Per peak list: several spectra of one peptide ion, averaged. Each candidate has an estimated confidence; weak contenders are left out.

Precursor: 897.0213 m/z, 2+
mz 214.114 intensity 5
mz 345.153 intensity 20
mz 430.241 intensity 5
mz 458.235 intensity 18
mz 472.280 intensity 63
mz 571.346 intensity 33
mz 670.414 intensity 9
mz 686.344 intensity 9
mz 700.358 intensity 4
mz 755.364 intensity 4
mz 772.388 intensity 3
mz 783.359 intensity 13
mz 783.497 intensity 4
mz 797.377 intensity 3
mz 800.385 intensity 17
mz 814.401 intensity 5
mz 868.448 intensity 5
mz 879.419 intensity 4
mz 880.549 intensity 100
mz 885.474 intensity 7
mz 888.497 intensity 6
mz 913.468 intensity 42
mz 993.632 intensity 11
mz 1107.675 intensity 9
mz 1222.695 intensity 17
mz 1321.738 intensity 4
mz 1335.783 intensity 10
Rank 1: VNMILDNLPLVVPVTR [0.99]
Modifications: none
Elemental formula: C81H141N21O22S
Bond coverage: 10 of 15
Peaks accounted for: y4 (472.280) | y5 (571.346) | y6 (670.414) | y7 (783.497) | y8 (880.549) | y9 (993.632) | y10 (1107.675) | y12 (1335.783) | b2 (214.114) | b3 (345.153) | b4 (458.235) | b6 (686.344) | b7 (800.385) | b8 (913.468) | b12 (1321.738) | b7-NH3 (783.359) | a4 (430.241) | a7 (772.388) | a8 (885.474) | parent-NH3(2+) (888.497)

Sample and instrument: The biological source of the sample is Zea mays. Fragmentation was done with CID.